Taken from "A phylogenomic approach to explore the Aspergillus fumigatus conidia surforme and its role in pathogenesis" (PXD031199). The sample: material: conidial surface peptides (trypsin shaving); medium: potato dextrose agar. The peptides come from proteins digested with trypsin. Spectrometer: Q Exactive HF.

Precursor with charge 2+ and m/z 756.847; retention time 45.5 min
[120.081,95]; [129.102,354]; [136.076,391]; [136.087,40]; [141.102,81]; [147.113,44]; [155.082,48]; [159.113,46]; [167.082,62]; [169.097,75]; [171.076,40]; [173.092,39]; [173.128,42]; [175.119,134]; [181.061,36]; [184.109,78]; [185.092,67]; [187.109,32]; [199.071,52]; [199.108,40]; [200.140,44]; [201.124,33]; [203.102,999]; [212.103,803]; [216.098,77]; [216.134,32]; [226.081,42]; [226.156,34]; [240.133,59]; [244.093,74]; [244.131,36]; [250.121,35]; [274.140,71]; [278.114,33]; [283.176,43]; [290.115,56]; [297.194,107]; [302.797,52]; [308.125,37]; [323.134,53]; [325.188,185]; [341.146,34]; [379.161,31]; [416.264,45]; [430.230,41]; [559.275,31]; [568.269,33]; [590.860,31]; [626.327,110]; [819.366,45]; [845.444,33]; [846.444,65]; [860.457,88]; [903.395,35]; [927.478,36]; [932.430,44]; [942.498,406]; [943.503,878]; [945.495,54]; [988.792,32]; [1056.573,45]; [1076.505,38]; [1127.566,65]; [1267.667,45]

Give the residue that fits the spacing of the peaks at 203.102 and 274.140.
The residue mass of alanine (A) is 71.037, which matches the gap of 71.038.

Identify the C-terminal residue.
S, that is, serine.

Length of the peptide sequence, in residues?
14 amino acid residues.

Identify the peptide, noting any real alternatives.
  VSKDEEMLGSYAPS (0.99)

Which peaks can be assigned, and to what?
203.10 = y2, 274.14 = y3, 187.11 = b2, 430.23 = b4, 559.28 = b5, 819.37 = b7, 932.43 = b8, 1076.51 = b10, 185.09 = y2-H2O, 169.10 = b2-H2O, 297.19 = b3-H2O, 159.11 = a2, 290.12 = int GSY-H2O, 308.13 = int GSY, 379.16 = int GSYA, 136.08 = imm. Y

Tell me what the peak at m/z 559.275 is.
That's b5 at m/z 559.275, in other words the first 5 residues (VSKDE), charge 1+.